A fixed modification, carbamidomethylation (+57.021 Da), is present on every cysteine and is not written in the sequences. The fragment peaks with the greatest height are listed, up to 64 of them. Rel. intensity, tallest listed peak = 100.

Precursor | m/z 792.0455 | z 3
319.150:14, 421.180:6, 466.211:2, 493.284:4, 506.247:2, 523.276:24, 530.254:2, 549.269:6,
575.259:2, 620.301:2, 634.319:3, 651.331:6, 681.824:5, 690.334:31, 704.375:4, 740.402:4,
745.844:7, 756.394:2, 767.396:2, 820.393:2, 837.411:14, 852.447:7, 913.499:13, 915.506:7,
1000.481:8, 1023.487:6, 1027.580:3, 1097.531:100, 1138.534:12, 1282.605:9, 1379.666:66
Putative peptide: GNFFLTWEPGQPYWQPHNR
Assignment confidence: 0.90
Intensity explained: 76% | Cleavages seen: 8 of 18 | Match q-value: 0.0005 | Measured neutral mass: 2373.115 Da | Stretches of unproven order: G1-F4, L5-E8, G10-Q11, P16-R19
What each peak is: 466.211 b4, 506.247 y4-NH3, 523.276 y4, 549.269 y8^2, 575.259 int QPYW, 651.331 y5, 681.824 y11-NH3^2, 690.334 y11^2, 745.844 y12-H2O^2, 820.393 y6-NH3, 837.411 y6, 1000.481 y7, 1097.531 y8, 1282.605 y10, 1379.666 y11

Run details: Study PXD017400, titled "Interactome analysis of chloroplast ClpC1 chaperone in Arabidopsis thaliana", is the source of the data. Sample: Arabidopsis thaliana. Sample conditions: material: rosette leaf, StrepTactin affinity eluate. The digest was prepared with trypsin. Run on Q Exactive.